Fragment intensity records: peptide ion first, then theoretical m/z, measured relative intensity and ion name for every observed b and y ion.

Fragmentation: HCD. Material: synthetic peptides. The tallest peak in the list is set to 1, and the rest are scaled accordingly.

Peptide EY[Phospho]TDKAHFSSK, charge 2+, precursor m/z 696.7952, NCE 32
147.113 <0.35> y(1)
234.145 <0.70> y(2)
321.177 <1.00> y(3)
373.080 <0.37> b(2)
402.722 <0.05> y(7)++
468.245 <0.90> y(4)
474.127 <0.09> b(3)
510.759 <0.18> y(9)++
536.710 <0.06> b(8)++
580.226 <0.07> b(9)++
589.154 <0.11> b(4)
605.304 <0.85> y(5)
623.742 <0.18> b(10)++
632.274 <0.37> y(10)++
676.341 <0.88> y(6)
717.249 <0.09> b(5)
788.286 <0.14> b(6)
804.436 <0.45> y(7)
919.463 <0.37> y(8)
925.345 <0.27> b(7)
1020.511 <0.60> y(9)
1072.414 <0.21> b(8)
1159.446 <0.10> b(9)
1246.478 <0.09> b(10)

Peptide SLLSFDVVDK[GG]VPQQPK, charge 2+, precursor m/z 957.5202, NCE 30
147.113 <0.02> y(1)
201.123 <0.22> b(2)
244.166 <0.20> y(2)
314.207 <0.12> b(3)
372.224 <0.05> y(3)
401.239 <0.07> b(4)
500.283 <0.02> y(4)
576.822 <0.01> y(9)++
597.336 <1.00> y(5)
663.335 <0.07> b(6)
683.870 <0.02> y(11)++
696.404 <0.17> y(6)
757.404 <0.03> y(12)++
762.403 <0.06> b(7)
800.920 <0.05> y(13)++
857.462 <0.04> y(14)++
861.472 <0.02> b(8)
938.542 <0.13> y(7)
976.499 <0.02> b(9)
1053.569 <0.26> y(8)
1152.637 <0.28> y(9)
1218.636 <0.02> b(10)
1251.706 <0.10> y(10)
1317.705 <0.07> b(11)
1366.733 <0.13> y(11)
1513.801 <0.05> y(12)
1600.833 <0.06> y(13)

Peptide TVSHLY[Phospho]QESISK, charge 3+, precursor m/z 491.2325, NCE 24
147.113 <0.02> y(1)
201.123 <0.09> b(2)
234.145 <0.05> y(2)
391.168 <0.01> b(6)++
434.261 <0.04> y(4)
455.197 <0.01> b(7)++
524.242 <0.01> y(8)++
563.304 <0.04> y(5)
592.771 <0.03> y(9)++
636.287 <1.00> y(10)++
685.821 <0.16> y(11)++
691.362 <0.02> y(6)
781.328 <0.02> b(6)
934.392 <0.03> y(7)
1047.476 <0.04> y(8)

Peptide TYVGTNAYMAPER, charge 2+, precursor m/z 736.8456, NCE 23
175.119 <0.04> y(1)
265.118 <1.00> b(2)
364.187 <0.31> b(3)
401.214 <0.55> y(3)
421.208 <0.07> b(4)
472.251 <0.42> y(4)
522.256 <0.05> b(5)
526.745 <0.02> y(9)++
555.256 <0.02> y(10)++
603.292 <0.34> y(5)
604.790 <0.87> y(11)++
636.299 <0.04> b(6)
686.322 <0.07> y(12)++
707.336 <0.12> b(7)
766.355 <0.47> y(6)
837.392 <0.25> y(7)
870.399 <0.04> b(8)
951.435 <0.31> y(8)
1001.440 <0.06> b(9)
1052.483 <0.17> y(9)
1072.477 <0.07> b(10)
1109.504 <0.89> y(10)
1208.573 <0.46> y(11)

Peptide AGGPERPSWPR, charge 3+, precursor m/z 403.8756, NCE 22
129.066 <0.10> b(2)
186.087 <0.03> b(3)
272.172 <0.02> y(2)
399.722 <0.03> y(6)++
464.243 <0.09> y(7)++
512.770 <0.26> y(8)++
541.281 <0.58> y(9)++
569.791 <1.00> y(10)++
642.336 <0.02> y(5)

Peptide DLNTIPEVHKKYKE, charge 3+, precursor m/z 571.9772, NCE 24
148.060 <0.03> y(1)
229.118 <0.26> b(2)
276.155 <0.02> y(2)
343.161 <0.06> b(3)
444.209 <0.08> b(4)
466.272 <0.02> y(7)++
557.293 <0.03> b(5)
579.319 <0.76> y(9)++
635.861 <0.24> y(10)++
686.385 <0.39> y(11)++
743.407 <1.00> y(12)++
783.388 <0.01> b(7)
1157.631 <0.05> y(9)